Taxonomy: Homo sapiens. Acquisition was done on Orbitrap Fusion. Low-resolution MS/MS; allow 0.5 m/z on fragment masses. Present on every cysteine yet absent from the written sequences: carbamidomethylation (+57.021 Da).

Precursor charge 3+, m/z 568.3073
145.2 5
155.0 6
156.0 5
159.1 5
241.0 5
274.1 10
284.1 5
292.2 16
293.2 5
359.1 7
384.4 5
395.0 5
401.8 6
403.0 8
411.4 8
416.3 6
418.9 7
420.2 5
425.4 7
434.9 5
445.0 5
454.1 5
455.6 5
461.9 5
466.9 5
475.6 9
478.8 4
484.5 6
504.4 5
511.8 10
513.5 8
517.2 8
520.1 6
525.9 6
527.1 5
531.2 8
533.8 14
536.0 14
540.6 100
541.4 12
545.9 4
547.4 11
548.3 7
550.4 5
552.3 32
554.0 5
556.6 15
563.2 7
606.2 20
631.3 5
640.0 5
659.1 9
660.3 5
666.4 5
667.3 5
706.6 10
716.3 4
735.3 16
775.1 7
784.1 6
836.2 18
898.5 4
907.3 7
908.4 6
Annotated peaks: y1 +K[+8.0142] (155.0), y2 +H (292.2), y3 +Q (420.2), y4 +W (606.2), y5 +E (735.3), y6 +T (836.2), y7 +A (907.3), y7^2 (454.1), y12^2 (784.1), b11^2 (706.6), y2-18 (274.1), y3-17 (403.0), b8-18^2 (475.6), b9-18^2 or b9-17^2 (540.6), imm. W (159.1)
Hits:
1) K[+8.0142]K[+8.0142]K[+8.0142]EEEATEWQHK[+8.0142] - near certain
Modified residues: a heavy SILAC label on K1, a heavy SILAC label on K2, a heavy SILAC label on K3 and a heavy SILAC label on K13
Molecular formula: C49[13C]24H115N13[15N]8O24
Matched intensity: 41%
Cleavages seen: 8 of 12
Protein: Radixin (RDX, P35241)
Protein positions: 436-448
Measured neutral mass: 1701.900 Da
Residues whose order the peaks leave open: K2-E6